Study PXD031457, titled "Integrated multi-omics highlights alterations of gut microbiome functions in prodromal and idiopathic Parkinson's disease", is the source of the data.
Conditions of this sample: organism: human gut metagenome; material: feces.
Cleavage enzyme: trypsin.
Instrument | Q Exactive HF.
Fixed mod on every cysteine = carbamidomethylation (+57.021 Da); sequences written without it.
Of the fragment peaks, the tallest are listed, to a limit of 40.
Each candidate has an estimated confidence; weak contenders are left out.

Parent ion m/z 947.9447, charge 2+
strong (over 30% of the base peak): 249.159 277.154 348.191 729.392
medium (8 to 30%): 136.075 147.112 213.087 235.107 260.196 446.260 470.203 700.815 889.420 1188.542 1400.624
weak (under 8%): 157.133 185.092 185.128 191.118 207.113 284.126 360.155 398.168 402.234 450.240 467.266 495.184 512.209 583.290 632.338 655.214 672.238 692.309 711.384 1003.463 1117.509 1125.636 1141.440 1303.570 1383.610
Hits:
- IYAFPDANNCPWGELK [99%]
PTMs: only the fixed ones
Formula: C87H123N21O25S
Monoisotopic mass: 1893.8720 Da
Precursor error: +1.5 ppm
Matched intensity: 89%
Backbone bonds with an ion: 13 of 15
Measured neutral mass: 1893.875 Da
Peak identities: 136.075 (immonium Y), 147.112 (y1), 185.092 (PD-CO internal), 207.113 (YA-CO internal), 213.087 (PD internal), 235.107 (YA internal), 249.159 (a2), 260.196 (y2), 277.154 (b2), 348.191 (b3), 360.155 (FPD internal), 398.168 (PDAN internal), 446.260 (y4), 470.203 (PWGE internal), 512.209 (PDANN internal), 583.290 (PWGEL internal), 632.338 (y5), 672.238 (PDANNC internal), 692.309 (y12-NH3++), 700.815 (y12++), 711.384 (y6-H2O), 729.392 (y6), 889.420 (y7), 1003.463 (y8), 1117.509 (y9), 1188.542 (y10), 1303.570 (y11), 1400.624 (y12)